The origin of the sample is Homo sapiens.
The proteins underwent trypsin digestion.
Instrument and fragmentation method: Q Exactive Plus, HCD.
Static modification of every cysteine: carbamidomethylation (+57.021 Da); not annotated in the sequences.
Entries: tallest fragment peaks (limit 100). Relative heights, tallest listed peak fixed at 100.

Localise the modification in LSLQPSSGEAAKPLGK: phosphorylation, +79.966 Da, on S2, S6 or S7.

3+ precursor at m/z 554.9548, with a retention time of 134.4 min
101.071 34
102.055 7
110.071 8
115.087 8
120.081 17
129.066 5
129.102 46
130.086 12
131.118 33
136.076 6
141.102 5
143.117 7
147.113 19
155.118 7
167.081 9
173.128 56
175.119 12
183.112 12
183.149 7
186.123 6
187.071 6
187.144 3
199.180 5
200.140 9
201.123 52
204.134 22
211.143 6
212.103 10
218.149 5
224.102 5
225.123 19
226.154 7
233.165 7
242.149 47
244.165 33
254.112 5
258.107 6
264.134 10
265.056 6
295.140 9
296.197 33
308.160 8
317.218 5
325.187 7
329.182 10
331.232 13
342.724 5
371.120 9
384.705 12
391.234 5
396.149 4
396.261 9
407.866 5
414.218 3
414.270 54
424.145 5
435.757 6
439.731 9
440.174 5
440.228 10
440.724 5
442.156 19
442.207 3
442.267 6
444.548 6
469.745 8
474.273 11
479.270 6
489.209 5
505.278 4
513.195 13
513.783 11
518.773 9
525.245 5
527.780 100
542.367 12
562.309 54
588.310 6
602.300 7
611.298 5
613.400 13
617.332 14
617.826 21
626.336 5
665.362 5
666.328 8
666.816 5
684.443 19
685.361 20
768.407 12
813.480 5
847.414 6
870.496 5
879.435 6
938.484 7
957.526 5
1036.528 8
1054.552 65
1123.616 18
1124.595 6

The modification is on S6: LSLQPS(ph)SGEAAKPLGK. Fits S6, not S7: y10(2+) at 479.270 and y10 at 957.526. The site that agrees with b2 at 201.123, b4 at 442.267 and y12(2+) at 611.298 is S6 and not S2.

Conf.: 95%
Labelled peaks:
m/z 101.071: imm Q
m/z 102.055: imm E
m/z 129.102: y1-18
m/z 130.086: y1-17
m/z 147.113: y1
m/z 173.128: a2
m/z 183.112: b2-18
m/z 186.123: y2-18
m/z 201.123: b2
m/z 204.134: y2
m/z 258.107: internal GEA
m/z 296.197: b3-18
m/z 317.218: y3
m/z 329.182: internal SLQ
m/z 342.724: y7(2+)
m/z 396.261: y4-18
m/z 414.270: y4
m/z 435.757: y9(2+)
m/z 442.267: b4
m/z 479.270: y10(2+)
m/z 513.783: y11-98(2+)
m/z 542.367: y5
m/z 562.309: y12-98(2+)
m/z 602.300: y12-18(2+)
m/z 611.298: y12(2+)
m/z 613.400: y6
m/z 626.336: y13-98(2+)
m/z 666.328: y13-18(2+)
m/z 666.816: y13-17(2+)
m/z 684.443: y7
m/z 813.480: y8
m/z 870.496: y9
m/z 957.526: y10
m/z 1123.616: y12-98